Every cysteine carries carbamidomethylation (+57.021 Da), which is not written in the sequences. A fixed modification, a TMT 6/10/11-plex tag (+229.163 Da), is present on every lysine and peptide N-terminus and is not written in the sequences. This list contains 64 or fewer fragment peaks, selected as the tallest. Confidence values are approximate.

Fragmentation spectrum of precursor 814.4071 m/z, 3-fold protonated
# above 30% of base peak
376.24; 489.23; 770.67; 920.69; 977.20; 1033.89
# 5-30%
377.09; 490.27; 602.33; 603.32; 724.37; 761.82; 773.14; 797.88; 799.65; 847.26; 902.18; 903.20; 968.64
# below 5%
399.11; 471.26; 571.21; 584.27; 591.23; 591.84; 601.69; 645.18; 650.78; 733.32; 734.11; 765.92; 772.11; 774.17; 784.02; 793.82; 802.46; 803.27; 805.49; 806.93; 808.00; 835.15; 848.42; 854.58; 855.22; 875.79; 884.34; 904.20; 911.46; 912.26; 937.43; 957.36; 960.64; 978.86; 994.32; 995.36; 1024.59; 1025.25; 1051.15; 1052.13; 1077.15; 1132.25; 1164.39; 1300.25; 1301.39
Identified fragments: y1+ +K (376.24), y2+ +I (489.23), y3+ +L (602.33), y4+ +M (733.32), y5+ +N (847.26), y6+ +F (994.32), y11++ (770.67), b6+ (773.14), b7+ +E (902.18), b11++ (650.78), b12++ +F (724.37), b13++ +F (797.88), b15++ +NM (920.69), b16++ +L (977.20), b17++ +I (1033.89), y2-H2O+ (471.26), y3-H2O+ (584.27), y1+ 13C (377.09), y2+ 13C (490.27), y3+ 13C (603.32), b6+ 13C (774.17), y5+ 13C (848.42), b7+ 13C (903.20), y6+ 13C (995.36)
Sequence: GDGDAQEPGDEFFNMLIK (confidence 99%)
Modified residues: only the fixed ones
Monoisotopic mass: 2440.1986 Da
Mass error: +0.3 ppm
Intensity explained: 84%
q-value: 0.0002
Observed mass: 2440.199 Da

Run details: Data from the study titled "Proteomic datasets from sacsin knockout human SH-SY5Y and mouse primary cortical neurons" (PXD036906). Taxon: Mus musculus. Proteins were subjected to digestion with trypsin. Fragmentation: CID. Fragment masses are of low resolution, good to about 0.5 m/z.